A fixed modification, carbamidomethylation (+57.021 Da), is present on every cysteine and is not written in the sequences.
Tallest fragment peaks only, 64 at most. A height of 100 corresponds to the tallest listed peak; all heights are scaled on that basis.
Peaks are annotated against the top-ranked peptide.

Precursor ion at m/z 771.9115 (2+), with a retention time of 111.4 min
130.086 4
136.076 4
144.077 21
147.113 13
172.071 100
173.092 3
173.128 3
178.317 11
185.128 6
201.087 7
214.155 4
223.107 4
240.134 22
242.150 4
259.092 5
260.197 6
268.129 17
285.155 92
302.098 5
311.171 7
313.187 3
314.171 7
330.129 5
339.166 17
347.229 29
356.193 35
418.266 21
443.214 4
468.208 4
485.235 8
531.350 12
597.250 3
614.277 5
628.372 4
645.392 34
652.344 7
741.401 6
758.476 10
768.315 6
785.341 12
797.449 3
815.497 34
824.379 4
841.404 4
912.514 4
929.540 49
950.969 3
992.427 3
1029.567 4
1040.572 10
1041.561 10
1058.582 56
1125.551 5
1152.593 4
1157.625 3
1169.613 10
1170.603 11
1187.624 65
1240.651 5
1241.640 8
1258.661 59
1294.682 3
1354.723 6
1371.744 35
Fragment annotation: {"y1-NH3": 130.086, "a1": 144.077, "y1": 147.113, "b1": 172.071, "int AE-CO": 173.092, "int LA": 185.128, "int AE": 201.087, "int EE": 259.092, "y2": 260.197, "b2-NH3": 268.129, "b2": 285.155, "int LAE": 314.171, "int AEE": 330.129, "b3-NH3": 339.166, "y3": 347.229, "b3": 356.193, "y4": 418.266, "int LAEE": 443.214, "b4-NH3": 468.208, "b4": 485.235, "y5": 531.350, "b5-NH3": 597.250, "b5": 614.277, "y6": 645.392, "y7": 758.476, "b7-NH3": 768.315, "b7": 785.341, "y8": 815.497, "y9-NH3": 912.514, "y9": 929.540, "y10-H2O": 1040.572, "y10-NH3": 1041.561, "y10": 1058.582, "b10": 1125.551, "y11-H2O": 1169.613, "y11-NH3": 1170.603, "y11": 1187.624, "y12-H2O": 1240.651, "y12-NH3": 1241.640, "y12": 1258.661, "y13-NH3": 1354.723, "y13": 1371.744}
Putative peptide: (carb)-QLAEENGINLASIK (very likely)
Modifications: carbamylation on the N-terminus
Theoretical neutral mass: 1541.8049 Da
Error: +2.3 ppm
Share of listed intensity explained: 88%
Bonds covered: 13 of 13
Observed mass: 1541.808 Da
Residues the ladder does not order: none

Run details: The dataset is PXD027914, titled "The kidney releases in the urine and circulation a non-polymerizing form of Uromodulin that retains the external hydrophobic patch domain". Experimental condition: organism: Homo sapiens; method: Orbitrap Fusion Lumos, trypsin digest, EThcD. Protease: trypsin. MS/MS fragmentation: HCD.